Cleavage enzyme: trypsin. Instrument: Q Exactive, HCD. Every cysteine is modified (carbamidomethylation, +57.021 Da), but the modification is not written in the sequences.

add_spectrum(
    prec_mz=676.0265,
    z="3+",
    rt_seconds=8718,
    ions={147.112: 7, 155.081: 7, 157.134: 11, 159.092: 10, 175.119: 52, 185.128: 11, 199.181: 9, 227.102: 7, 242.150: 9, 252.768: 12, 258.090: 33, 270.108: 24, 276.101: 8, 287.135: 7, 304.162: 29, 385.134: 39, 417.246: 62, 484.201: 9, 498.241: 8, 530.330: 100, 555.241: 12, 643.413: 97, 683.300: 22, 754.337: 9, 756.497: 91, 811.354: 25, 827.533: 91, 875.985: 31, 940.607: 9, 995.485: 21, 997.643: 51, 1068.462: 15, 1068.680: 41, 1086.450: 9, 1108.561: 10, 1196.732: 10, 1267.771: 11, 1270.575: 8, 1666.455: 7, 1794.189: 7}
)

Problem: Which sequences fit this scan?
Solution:
- GSMPGDDVAQAGLALLLLER - 99%

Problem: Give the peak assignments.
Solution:
y4: 530.330
y5: 643.413
y7: 827.533
y6: 756.497
y3: 417.246
y1: 175.119
y9: 997.643
y10: 1068.680
int(PGDD): 385.134
b3-18: 258.090
y17(2+): 875.985
y2: 304.162
int(PGD): 270.108
int(PGDDVA): 555.241
y12: 1267.771
int(LA-28): 157.134
int(LA): 185.128
y11: 1196.732
y8: 940.607
b12: 1086.450
int(AGL): 242.150
int(PGDDV): 484.201
b3: 276.101
b14: 1270.575
int(PG): 155.081
y2-17: 287.135

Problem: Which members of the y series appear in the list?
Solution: y1, y2, y3, y4, y5, y6, y7, y8, y9, y10, y11, y12 and y17.